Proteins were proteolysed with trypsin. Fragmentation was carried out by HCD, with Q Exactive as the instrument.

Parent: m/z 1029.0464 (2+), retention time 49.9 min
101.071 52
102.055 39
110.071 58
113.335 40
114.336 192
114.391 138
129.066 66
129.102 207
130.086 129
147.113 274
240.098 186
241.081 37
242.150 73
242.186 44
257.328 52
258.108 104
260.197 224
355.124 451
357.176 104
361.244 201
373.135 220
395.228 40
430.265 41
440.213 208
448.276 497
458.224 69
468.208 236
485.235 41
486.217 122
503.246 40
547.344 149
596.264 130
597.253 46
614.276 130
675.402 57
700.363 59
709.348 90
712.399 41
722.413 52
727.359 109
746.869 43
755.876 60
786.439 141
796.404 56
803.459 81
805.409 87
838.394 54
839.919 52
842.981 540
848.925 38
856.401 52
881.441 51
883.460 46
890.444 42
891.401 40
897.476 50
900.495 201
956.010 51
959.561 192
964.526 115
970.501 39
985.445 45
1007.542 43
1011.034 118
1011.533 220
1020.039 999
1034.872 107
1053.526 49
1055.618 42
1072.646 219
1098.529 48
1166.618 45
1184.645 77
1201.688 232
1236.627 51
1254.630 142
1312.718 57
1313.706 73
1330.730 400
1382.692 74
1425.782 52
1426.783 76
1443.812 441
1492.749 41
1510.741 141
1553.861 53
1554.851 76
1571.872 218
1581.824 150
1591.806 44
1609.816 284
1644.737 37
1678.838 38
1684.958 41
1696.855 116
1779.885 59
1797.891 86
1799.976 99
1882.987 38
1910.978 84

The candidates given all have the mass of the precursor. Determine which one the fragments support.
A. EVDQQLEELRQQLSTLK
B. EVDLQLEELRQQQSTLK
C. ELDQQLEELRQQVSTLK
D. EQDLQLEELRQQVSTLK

Answer: D (EQDLQLEELRQQVSTLK). Compare the matched b and y ions: 12 for A, 12 for B, 33 for C and 38 for D.

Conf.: secure, 99%
Peaks accounted for: {"101.071": "immonium Q", "102.055": "a1", "129.102": "y1-H2O", "130.086": "y1-NH3", "147.113": "y1", "240.098": "b2-H2O", "241.081": "b2-NH3", "242.150": "internal LQ", "242.186": "y2-H2O", "258.108": "b2", "260.197": "y2", "355.124": "b3-H2O", "357.176": "internal QDL", "361.244": "y3", "373.135": "b3", "430.265": "y4-H2O", "448.276": "y4", "458.224": "a4", "468.208": "b4-H2O", "485.235": "internal QDLQ", "486.217": "b4", "547.344": "y5", "596.264": "b5-H2O", "597.253": "b5-NH3", "614.276": "b5", "675.402": "y6", "709.348": "b6-H2O", "722.413": "y12 2+", "727.359": "b6", "746.869": "b12-H2O 2+", "755.876": "b12 2+", "786.439": "y13 2+", "796.404": "b13-H2O 2+", "803.459": "y7", "805.409": "b13 2+", "838.394": "b7-H2O", "839.919": "b14-H2O 2+", "842.981": "y14 2+", "848.925": "b14 2+", "856.401": "b7", "890.444": "b15-H2O 2+", "900.495": "y15 2+", "959.561": "y8", "964.526": "y16 2+", "985.445": "b8", "1020.039": "p-H2O 2+", "1055.618": "y9-NH3", "1072.646": "y9", "1098.529": "b9", "1201.688": "y10", "1236.627": "b10-H2O", "1254.630": "b10", "1312.718": "y11-H2O", "1313.706": "y11-NH3", "1330.730": "y11", "1382.692": "b11", "1426.783": "y12-NH3", "1443.812": "y12", "1492.749": "b12-H2O", "1510.741": "b12", "1553.861": "y13-H2O", "1554.851": "y13-NH3", "1571.872": "y13", "1581.824": "a13", "1591.806": "b13-H2O", "1609.816": "b13", "1678.838": "b14-H2O", "1684.958": "y14", "1696.855": "b14", "1779.885": "b15-H2O", "1797.891": "b15", "1799.976": "y15", "1882.987": "a16", "1910.978": "b16"}